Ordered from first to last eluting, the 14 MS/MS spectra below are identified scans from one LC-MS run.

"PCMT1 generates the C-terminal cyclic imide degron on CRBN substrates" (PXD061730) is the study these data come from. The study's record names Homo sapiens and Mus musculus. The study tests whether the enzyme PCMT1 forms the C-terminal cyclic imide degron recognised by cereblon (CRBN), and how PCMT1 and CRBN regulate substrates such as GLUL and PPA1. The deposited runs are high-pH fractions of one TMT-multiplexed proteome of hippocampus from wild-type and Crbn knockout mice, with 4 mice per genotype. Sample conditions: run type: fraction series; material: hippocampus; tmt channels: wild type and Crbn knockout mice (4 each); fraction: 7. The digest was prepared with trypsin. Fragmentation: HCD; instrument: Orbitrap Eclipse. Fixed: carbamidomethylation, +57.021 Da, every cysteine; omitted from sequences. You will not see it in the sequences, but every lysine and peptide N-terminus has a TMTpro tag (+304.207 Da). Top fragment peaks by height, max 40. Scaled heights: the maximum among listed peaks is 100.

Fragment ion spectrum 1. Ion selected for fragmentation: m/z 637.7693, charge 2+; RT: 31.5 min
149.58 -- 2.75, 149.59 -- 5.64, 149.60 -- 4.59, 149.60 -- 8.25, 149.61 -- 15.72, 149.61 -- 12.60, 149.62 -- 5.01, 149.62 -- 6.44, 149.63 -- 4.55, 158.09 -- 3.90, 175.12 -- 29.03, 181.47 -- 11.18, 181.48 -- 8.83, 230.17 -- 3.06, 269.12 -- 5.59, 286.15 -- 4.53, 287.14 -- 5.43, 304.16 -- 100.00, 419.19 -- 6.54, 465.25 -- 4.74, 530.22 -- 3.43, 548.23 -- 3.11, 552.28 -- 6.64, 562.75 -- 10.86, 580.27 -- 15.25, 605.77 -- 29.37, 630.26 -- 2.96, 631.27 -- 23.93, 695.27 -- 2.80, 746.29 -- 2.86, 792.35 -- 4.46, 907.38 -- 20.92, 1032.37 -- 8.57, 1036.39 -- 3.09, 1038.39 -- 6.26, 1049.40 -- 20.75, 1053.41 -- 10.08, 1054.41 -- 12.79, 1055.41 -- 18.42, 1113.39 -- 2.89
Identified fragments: 175.12 = y1 +R, 304.16 = y2 +E, 419.19 = y3 +D, 548.23 = y4 +E, 695.27 = y5 +M(ox), 465.25 = b1 +C, 580.27 = b2 +D, 158.09 = y1-NH3, 286.15 = y2-H2O, 287.14 = y2-NH3, 530.22 = y4-H2O, 631.27 = y5-CH4SO, 746.29 = y6-CH4SO, 792.35 = b4-CH4SO, 907.38 = b5-CH4SO, 552.28 = a2, 605.77 = precursor-CH4SO++
Plausible peptides:
* CDM(ox)EDER | 99%
PTMs: oxidation on M3
Calculated monoisotopic mass: 1273.5239 Da
Explained intensity: 58%
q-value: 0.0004

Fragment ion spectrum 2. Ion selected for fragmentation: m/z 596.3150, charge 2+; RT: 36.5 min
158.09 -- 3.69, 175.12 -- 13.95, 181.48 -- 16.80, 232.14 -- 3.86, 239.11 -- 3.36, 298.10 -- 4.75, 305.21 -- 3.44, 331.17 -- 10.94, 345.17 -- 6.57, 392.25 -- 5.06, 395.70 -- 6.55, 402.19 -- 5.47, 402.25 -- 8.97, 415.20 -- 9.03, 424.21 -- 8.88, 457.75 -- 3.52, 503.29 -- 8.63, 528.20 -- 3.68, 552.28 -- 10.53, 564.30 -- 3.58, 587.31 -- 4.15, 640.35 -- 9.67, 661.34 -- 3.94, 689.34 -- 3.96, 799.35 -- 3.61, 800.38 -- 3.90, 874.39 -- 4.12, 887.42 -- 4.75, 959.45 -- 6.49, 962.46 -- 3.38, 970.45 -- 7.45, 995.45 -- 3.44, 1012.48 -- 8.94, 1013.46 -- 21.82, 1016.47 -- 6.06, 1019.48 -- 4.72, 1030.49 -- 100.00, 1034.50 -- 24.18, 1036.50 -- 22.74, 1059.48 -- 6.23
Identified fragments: 175.12 = y1 +R, 232.14 = y2 +G, 402.25 = y4 +GL, 503.29 = y5 +T, 640.35 = y6 +H, 800.38 = y7 +C, 392.25 = b1 +S, 552.28 = b2 +C, 689.34 = b3 +H, 395.70 = b4++ +T, 424.21 = b5++ +G, 158.09 = y1-NH3, 415.20 = b5-H2O++, 661.34 = a3, 587.31 = precursor-H2O++, 305.21 = cleaved tag
Plausible peptides:
* SCHTGLGR | 90%
PTMs: only the fixed ones
Calculated monoisotopic mass: 1190.6151 Da
Explained intensity: 27%
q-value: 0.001

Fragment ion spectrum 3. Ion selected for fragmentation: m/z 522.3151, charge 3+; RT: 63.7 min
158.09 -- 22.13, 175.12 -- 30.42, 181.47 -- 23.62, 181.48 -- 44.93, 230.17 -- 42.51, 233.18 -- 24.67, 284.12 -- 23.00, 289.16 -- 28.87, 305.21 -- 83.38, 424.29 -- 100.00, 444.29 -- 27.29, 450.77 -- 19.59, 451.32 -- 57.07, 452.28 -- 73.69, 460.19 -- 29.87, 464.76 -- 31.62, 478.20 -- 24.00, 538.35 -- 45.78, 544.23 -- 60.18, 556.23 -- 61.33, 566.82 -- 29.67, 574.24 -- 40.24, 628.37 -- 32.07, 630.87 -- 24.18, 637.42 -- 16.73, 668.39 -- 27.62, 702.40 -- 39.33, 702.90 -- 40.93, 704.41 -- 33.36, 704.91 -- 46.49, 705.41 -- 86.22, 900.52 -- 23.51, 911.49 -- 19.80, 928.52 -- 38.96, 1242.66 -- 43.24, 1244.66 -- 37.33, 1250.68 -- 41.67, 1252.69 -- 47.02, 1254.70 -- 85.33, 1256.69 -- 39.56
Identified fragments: 451.32 = y1 +K, 538.35 = y2 +S, 637.42 = y3 +V, 928.52 = b6, 464.76 = b6++, 628.37 = b3-NH3, 911.49 = b6-NH3, 900.52 = a6, 305.21 = cleaved tag
Plausible peptides:
* RPSPGEVSK | 90%
PTMs: only the fixed ones
Calculated monoisotopic mass: 1563.9230 Da
Explained intensity: 21%
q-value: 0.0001

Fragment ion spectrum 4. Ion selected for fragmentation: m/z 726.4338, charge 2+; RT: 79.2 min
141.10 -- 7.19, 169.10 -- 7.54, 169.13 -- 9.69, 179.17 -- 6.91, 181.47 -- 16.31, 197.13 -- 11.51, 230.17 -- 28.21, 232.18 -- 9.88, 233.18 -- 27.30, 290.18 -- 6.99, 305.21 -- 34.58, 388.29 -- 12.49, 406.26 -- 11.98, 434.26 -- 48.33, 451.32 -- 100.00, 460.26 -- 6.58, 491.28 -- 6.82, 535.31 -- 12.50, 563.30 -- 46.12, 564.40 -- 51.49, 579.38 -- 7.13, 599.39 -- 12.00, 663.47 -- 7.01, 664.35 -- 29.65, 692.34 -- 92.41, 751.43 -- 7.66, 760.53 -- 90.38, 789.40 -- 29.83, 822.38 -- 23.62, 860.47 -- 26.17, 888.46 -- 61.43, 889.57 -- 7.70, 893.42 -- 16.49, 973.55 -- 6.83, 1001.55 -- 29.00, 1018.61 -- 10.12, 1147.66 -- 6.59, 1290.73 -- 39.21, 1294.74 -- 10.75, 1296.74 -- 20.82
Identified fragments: 451.32 = y1 +K, 564.40 = y2 +I, 663.47 = y3 +V, 760.53 = y4 +P, 889.57 = y5 +E, 1018.61 = y6 +E, 434.26 = b1 +E, 563.30 = b2 +E, 692.34 = b3 +E, 789.40 = b4 +P, 888.46 = b5 +V, 1001.55 = b6 +I, 406.26 = a1, 535.31 = a2, 664.35 = a3, 860.47 = a5, 973.55 = a6, 169.13 = int(PV-CO), 197.13 = int(PV), 305.21 = cleaved tag
Plausible peptides:
* EEEPVIK | 99%
PTMs: only the fixed ones
Calculated monoisotopic mass: 1450.8528 Da
Explained intensity: 72%
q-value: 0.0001

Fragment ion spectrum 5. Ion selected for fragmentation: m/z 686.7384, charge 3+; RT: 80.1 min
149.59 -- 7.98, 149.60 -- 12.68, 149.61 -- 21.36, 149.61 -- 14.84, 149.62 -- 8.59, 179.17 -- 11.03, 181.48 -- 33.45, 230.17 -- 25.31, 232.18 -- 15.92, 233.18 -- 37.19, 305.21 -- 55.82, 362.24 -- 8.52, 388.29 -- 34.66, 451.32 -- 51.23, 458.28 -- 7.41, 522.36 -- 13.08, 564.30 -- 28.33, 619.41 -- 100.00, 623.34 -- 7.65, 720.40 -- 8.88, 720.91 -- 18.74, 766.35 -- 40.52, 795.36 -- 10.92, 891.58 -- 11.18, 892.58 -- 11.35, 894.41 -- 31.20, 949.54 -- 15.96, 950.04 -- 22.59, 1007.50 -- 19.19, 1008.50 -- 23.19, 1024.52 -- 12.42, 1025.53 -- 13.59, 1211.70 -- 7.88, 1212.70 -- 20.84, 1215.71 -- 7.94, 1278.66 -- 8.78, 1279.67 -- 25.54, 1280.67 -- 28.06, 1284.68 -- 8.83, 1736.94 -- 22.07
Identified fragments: 451.32 = y1 +K, 522.36 = y2 +A, 619.41 = y3 +P, 362.24 = b1 +G, 564.30 = b3 +SD, 766.35 = b5 +SD, 894.41 = b6 +Q, 1007.50 = b7 +L, 720.40 = b8++ +K, 305.21 = cleaved tag, 1008.50 = b7 isotope
Plausible peptides:
* GSDSDQLKPAK | 99%
PTMs: only the fixed ones
Calculated monoisotopic mass: 2057.1939 Da
Explained intensity: 44%
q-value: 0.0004

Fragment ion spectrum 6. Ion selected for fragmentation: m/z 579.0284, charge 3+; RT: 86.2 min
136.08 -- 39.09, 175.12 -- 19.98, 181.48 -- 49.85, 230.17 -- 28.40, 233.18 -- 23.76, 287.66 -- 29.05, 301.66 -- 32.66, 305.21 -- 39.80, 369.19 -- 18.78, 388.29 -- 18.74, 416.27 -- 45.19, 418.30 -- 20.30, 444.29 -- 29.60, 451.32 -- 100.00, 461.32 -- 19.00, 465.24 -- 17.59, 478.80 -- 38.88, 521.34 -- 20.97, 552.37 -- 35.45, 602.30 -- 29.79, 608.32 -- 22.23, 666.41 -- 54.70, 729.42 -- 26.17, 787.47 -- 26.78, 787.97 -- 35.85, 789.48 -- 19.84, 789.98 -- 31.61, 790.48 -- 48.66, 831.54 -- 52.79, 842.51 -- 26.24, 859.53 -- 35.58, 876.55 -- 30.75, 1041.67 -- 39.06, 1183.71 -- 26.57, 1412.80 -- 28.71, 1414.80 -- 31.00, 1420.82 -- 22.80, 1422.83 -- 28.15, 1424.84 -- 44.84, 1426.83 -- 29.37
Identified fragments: 451.32 = y1 +K, 552.37 = y2 +T, 666.41 = y3 +N, 876.55 = y5 +PL, 461.32 = b1 +R, 859.53 = b5, 478.80 = b6++ +P, 1183.71 = b8 +LN, 729.42 = b4-NH3, 842.51 = b5-NH3, 831.54 = a5, 305.21 = cleaved tag
Plausible peptides:
* RPTSLPLNTK | 99%
PTMs: only the fixed ones
Calculated monoisotopic mass: 1734.0649 Da
Explained intensity: 37%
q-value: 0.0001

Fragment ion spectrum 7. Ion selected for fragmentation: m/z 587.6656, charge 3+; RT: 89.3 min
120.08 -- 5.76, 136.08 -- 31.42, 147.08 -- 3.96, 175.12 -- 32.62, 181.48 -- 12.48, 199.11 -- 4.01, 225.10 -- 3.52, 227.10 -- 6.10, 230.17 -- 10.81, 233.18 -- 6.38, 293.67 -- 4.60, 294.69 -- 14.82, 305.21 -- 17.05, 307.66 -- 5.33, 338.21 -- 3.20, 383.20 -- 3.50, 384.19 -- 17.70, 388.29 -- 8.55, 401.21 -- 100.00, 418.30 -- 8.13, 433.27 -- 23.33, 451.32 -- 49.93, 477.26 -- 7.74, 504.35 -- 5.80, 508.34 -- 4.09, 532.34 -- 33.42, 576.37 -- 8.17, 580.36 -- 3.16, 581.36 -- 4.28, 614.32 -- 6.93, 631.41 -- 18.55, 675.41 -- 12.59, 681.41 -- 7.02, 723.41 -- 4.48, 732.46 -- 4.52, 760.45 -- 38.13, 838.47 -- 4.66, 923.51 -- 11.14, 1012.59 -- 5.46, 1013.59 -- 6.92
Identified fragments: 451.32 = y1 +K, 294.69 = y2++ +H, 675.41 = y3 +S, 338.21 = y3++, 838.47 = y4 +Y, 433.27 = b1 +Q, 532.34 = b2 +V, 631.41 = b3 +V, 760.45 = b4 +E, 923.51 = b5 +Y, 504.35 = a2, 732.46 = a4, 225.10 = int(SH), 136.08 = imm Y, 305.21 = cleaved tag
Plausible peptides:
* QVVEYYSHK | 99%
PTMs: only the fixed ones
Calculated monoisotopic mass: 1759.9754 Da
Explained intensity: 49%
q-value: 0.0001

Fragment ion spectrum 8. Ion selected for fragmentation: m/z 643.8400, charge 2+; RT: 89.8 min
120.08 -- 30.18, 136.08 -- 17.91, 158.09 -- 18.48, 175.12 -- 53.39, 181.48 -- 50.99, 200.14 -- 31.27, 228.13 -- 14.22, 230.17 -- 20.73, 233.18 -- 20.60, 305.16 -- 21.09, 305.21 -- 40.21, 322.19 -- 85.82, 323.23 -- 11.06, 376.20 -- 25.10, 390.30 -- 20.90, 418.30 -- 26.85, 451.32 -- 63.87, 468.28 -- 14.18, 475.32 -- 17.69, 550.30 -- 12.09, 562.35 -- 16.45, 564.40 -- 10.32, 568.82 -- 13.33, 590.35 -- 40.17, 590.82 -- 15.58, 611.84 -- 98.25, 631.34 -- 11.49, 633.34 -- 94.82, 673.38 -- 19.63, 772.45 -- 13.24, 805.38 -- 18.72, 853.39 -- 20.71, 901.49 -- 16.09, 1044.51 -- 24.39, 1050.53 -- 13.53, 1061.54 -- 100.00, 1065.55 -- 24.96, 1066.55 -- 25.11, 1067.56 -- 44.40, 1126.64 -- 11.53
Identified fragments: 175.12 = y1 +R, 322.19 = y2 +F, 550.30 = y4 +VE, 418.30 = b1 +I, 475.32 = b2 +G, 590.35 = b3 +D, 158.09 = y1-NH3, 305.16 = y2-NH3, 633.34 = y5-CH4SO, 805.38 = y7-CH4SO, 673.38 = b4-CH4SO, 772.45 = b5-CH4SO, 901.49 = b6-CH4SO, 390.30 = a1, 562.35 = a3, 611.84 = precursor-CH4SO++, 120.08 = imm F, 305.21 = cleaved tag
Plausible peptides:
* IGDM(ox)VEFR | 99%
PTMs: oxidation on M4
Calculated monoisotopic mass: 1285.6661 Da
Explained intensity: 52%
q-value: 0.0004

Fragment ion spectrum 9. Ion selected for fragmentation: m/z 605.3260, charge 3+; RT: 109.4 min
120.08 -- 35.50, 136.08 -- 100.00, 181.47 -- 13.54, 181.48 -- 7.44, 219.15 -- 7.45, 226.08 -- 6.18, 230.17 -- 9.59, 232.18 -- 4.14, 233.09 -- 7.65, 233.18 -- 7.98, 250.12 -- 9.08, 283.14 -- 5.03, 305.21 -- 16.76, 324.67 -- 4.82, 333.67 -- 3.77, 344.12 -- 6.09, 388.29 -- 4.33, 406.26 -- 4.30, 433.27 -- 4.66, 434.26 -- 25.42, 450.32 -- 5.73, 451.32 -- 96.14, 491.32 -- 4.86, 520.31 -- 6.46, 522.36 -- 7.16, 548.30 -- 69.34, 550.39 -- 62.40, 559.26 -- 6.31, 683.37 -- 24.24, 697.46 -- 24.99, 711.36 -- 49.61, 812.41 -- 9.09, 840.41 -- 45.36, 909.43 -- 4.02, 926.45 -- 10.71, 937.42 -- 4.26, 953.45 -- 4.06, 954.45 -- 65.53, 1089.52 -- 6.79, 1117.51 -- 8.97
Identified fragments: 451.32 = y1 +K, 550.39 = y2 +V, 697.46 = y3 +F, 434.26 = b1 +E, 548.30 = b2 +N, 711.36 = b3 +Y, 840.41 = b4 +E, 954.45 = b5 +N, 1117.51 = b6 +Y, 937.42 = b5-NH3, 406.26 = a1, 520.31 = a2, 683.37 = a3, 812.41 = a4, 926.45 = a5, 1089.52 = a6, 120.08 = imm F, 136.08 = imm Y, 305.21 = cleaved tag
Plausible peptides:
* ENYENYFVK | 99%
PTMs: only the fixed ones
Calculated monoisotopic mass: 1812.9543 Da
Explained intensity: 83%
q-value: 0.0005

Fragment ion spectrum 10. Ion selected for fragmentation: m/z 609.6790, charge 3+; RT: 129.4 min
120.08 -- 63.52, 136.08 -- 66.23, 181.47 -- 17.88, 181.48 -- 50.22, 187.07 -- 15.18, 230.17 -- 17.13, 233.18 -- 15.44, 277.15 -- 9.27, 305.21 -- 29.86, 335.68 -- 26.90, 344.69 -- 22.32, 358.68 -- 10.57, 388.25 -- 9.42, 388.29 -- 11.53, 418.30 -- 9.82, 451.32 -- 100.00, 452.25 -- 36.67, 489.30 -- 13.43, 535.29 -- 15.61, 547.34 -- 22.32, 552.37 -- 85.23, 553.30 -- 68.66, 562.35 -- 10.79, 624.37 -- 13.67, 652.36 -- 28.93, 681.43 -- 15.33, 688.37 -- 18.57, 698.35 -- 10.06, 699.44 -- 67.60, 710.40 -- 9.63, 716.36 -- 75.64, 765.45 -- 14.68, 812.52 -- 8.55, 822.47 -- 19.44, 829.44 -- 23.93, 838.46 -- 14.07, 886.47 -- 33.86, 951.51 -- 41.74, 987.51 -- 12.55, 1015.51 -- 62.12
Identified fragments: 451.32 = y1 +K, 552.37 = y2 +T, 699.44 = y3 +F, 812.52 = y4 +I, 452.25 = b1 +M(ox), 553.30 = b2 +T, 716.36 = b3 +Y, 829.44 = b4 +I, 886.47 = b5 +G, 1015.51 = b6 +E, 681.43 = y3-H2O, 489.30 = b2-CH4SO, 535.29 = b2-H2O, 652.36 = b3-CH4SO, 698.35 = b3-H2O, 765.45 = b4-CH4SO, 822.47 = b5-CH4SO, 951.51 = b6-CH4SO, 688.37 = a3, 987.51 = a6, 187.07 = int(GE), 277.15 = int(YI), 120.08 = imm F, 136.08 = imm Y, 305.21 = cleaved tag
Plausible peptides:
* M(ox)TYIGEIFTK | 99%
PTMs: oxidation on M1
Calculated monoisotopic mass: 1826.0145 Da
Explained intensity: 78%
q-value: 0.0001

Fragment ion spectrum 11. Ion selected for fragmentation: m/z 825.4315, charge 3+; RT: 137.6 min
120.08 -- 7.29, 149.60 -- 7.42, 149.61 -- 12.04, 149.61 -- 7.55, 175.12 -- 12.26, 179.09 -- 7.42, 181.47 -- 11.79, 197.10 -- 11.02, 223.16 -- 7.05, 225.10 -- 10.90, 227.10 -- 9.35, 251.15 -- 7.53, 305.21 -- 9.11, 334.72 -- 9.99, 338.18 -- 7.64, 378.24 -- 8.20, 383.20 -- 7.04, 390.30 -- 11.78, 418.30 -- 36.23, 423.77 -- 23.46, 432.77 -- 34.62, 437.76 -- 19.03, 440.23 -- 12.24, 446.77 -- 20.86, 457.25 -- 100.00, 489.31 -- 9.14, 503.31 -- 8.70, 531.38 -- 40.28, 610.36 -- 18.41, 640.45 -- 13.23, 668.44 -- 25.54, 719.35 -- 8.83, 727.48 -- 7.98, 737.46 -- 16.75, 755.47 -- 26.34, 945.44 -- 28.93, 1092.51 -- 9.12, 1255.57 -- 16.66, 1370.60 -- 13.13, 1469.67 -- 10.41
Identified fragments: 175.12 = y1 +R, 457.25 = y4 +GPQ, 719.35 = y6 +FD, 945.44 = y8 +PE, 1092.51 = y9 +F, 1255.57 = y10 +Y, 1370.60 = y11 +D, 1469.67 = y12 +V, 418.30 = b1 +I, 531.38 = b2 +L, 668.44 = b3 +H, 334.72 = b3++, 755.47 = b4 +S, 378.24 = b4++, 446.77 = b5++ +H, 503.31 = b6++ +L, 610.36 = b8++ +VD, 383.20 = y3-NH3, 440.23 = y4-NH3, 737.46 = b4-H2O, 437.76 = b5-H2O++, 390.30 = a1, 640.45 = a3, 727.48 = a4, 197.10 = int(HS-CO), 223.16 = int(LH-CO), 225.10 = int(HS), 227.10 = int(PE), 251.15 = int(LH), 338.18 = int(LHS), 120.08 = imm F, 305.21 = cleaved tag
Plausible peptides:
* ILHSHLVDYFPEFDGPQR | 99%
PTMs: only the fixed ones
Calculated monoisotopic mass: 2473.2715 Da
Explained intensity: 83%
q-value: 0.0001

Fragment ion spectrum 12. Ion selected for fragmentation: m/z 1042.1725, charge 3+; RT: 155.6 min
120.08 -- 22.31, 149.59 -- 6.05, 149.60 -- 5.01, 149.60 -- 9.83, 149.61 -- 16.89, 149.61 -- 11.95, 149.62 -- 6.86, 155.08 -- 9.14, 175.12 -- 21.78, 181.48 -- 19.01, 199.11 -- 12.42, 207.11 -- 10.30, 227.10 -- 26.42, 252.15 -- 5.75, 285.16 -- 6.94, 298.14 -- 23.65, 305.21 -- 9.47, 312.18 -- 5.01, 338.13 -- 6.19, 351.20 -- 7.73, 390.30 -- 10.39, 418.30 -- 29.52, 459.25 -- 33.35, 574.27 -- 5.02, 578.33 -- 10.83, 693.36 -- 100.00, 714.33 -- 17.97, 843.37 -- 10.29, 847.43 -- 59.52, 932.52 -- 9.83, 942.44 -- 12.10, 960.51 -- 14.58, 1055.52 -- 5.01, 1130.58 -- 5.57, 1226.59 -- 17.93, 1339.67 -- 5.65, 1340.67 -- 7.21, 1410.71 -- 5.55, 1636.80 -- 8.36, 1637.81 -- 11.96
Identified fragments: 175.12 = y1 +R, 312.18 = y2 +H, 459.25 = y3 +F, 574.27 = y4 +D, 418.30 = b1 +I, 578.33 = b2 +C, 693.36 = b3 +D, 847.43 = b5 +PG, 960.51 = b6 +L, 714.33 = y6-CH4SO, 843.37 = y7-CH4SO, 942.44 = y8-CH4SO, 1055.52 = y9-CH4SO, 1226.59 = y11-CH4SO, 1339.67 = y12-CH4SO, 1410.71 = y13-CH4SO, 1636.80 = y15-CH4SO, 1130.58 = b8-H2O, 390.30 = a1, 932.52 = a6, 155.08 = int(PG), 199.11 = int(EP-CO), 227.10 = int(EP), 285.16 = int(LGN), 298.14 = int(PEA), 120.08 = imm F, 305.21 = cleaved tag, 1340.67 = y12-CH4SO isotope, 1637.81 = y15-CH4SO isotope
Plausible peptides:
* ICDPGLTSFEPEALGNLVEGM(ox)DFHR | 90%
PTMs: oxidation on M21
Calculated monoisotopic mass: 3123.4966 Da
Explained intensity: 83%
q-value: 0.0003

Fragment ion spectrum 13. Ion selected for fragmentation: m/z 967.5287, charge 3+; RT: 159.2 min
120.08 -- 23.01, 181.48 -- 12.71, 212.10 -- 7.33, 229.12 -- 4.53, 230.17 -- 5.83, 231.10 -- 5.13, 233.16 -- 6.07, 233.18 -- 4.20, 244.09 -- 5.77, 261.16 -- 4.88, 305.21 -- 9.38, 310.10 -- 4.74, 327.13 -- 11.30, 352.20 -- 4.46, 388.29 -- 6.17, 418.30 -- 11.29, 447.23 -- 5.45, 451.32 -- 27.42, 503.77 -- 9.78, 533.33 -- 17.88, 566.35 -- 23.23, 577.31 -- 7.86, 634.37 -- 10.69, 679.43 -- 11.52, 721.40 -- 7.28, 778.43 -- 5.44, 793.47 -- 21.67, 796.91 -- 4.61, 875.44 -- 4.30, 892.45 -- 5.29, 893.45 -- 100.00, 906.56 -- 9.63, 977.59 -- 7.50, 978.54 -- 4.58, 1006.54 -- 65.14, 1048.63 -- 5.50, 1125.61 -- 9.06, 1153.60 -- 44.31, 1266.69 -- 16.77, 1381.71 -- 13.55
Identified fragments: 451.32 = y1 +K, 566.35 = y2 +D, 679.43 = y3 +L, 793.47 = y4 +N, 906.56 = y5 +I, 977.59 = y6 +A, 1048.63 = y7 +A, 418.30 = b1 +L, 533.33 = b2 +D, 634.37 = b3 +T, 721.40 = b4 +S, 778.43 = b5 +G, 893.45 = b6 +D, 1006.54 = b7 +L, 1153.60 = b8 +F, 1266.69 = b9 +L, 1381.71 = b10 +D, 875.44 = b6-H2O, 978.54 = a7, 1125.61 = a8, 229.12 = int(DL), 231.10 = int(TE), 233.16 = int(LF-CO), 244.09 = int(DQ), 261.16 = int(LF), 120.08 = imm F, 305.21 = cleaved tag
Plausible peptides:
* LDTSGDLFLDQTELAAINLDK | 99%
PTMs: only the fixed ones
Calculated monoisotopic mass: 2899.5676 Da
Explained intensity: 84%
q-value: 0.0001

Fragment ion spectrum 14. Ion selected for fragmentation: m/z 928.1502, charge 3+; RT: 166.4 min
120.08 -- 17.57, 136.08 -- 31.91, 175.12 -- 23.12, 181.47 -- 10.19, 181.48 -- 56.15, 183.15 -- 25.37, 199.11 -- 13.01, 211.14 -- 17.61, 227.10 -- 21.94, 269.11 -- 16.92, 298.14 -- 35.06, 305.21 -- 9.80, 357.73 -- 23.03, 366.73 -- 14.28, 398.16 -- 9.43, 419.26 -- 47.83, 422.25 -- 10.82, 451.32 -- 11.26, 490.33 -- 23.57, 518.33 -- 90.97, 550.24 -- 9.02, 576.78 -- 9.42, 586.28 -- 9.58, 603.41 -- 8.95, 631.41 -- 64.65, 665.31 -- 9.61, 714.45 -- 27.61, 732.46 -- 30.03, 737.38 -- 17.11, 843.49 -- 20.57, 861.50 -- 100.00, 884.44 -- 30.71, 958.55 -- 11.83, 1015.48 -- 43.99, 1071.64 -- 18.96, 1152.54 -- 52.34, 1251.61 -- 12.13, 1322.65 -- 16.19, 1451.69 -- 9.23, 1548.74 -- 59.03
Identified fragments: 175.12 = y1 +R, 737.38 = y6, 884.44 = y7 +F, 1015.48 = y8 +M, 1152.54 = y9 +H, 576.78 = y9++, 1251.61 = y10 +V, 1322.65 = y11 +A, 1451.69 = y12 +E, 1548.74 = y13 +P, 419.26 = b1 +N, 518.33 = b2 +V, 631.41 = b3 +I, 732.46 = b4 +T, 861.50 = b5 +E, 958.55 = b6 +P, 1071.64 = b7 +I, 550.24 = y4-NH3, 714.45 = b4-H2O, 843.49 = b5-H2O, 490.33 = a2, 603.41 = a3, 183.15 = int(PI-CO), 199.11 = int(EP-CO), 211.14 = int(PI), 227.10 = int(EP), 269.11 = int(HM), 298.14 = int(PEA), 665.31 = int(PEAVHM), 120.08 = imm F, 136.08 = imm Y, 305.21 = cleaved tag
Plausible peptides:
* NVITEPIYPEAVHMFAVNMFR | 99%
PTMs: only the fixed ones
Calculated monoisotopic mass: 2781.4307 Da
Explained intensity: 86%
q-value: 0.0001